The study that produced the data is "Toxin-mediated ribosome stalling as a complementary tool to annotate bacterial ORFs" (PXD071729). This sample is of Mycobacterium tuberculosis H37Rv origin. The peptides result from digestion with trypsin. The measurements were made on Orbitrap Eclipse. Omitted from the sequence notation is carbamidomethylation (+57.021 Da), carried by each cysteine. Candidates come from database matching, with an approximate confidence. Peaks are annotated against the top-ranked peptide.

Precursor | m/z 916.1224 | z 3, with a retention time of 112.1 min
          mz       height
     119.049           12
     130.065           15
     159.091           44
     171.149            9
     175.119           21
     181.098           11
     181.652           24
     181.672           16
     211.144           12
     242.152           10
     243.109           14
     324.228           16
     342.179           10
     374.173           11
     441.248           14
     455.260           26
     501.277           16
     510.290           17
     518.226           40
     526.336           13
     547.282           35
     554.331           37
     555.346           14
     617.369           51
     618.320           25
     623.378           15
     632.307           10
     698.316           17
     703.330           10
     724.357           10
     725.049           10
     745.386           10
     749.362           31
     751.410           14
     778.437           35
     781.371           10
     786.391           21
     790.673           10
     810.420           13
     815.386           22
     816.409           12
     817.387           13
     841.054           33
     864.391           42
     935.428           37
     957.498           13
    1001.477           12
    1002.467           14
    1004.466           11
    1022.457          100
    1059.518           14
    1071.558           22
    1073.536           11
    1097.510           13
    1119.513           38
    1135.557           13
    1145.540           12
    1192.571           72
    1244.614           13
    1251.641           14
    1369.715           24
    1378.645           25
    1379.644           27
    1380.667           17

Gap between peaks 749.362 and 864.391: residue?
The spacing comes out at 115.029. That corresponds to aspartate (D), residue mass 115.027.

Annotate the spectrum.
175.119 [y1 +R], 547.282 [y5], 618.320 [y6 +A], 749.362 [y7 +M], 864.391 [y8 +D], 935.428 [y9 +A], 1022.457 [y10 +S], 1135.557 [y11 +I], 1192.571 [y12 +G], 1378.645 [y13 +W], 441.248 [b5], 554.331 [b6 +I], 1071.558 [b11], 781.371 [y15-17(2+)], 1251.641 [b13-18], 171.149 [a2], 526.336 [a6], 211.144 [int. IP], 242.152 [int. QI], 243.109 [int. GGQ], 342.179 [int. VGGQ], 518.226 [int. PTGFD], 159.091 [imm. W], 1379.644 [y13 M+1]

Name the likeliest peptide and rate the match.
1. VVGGQIPTGFDPTVWGISADMAGSIDR (prob. 99%)

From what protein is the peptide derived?
Probable fatty acid synthase Fas (Fatty acid synthetase) (fas, P95029), residues 2600 to 2626.

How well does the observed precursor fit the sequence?
The calculated m/z is 916.1217, so the error is +0.8 ppm.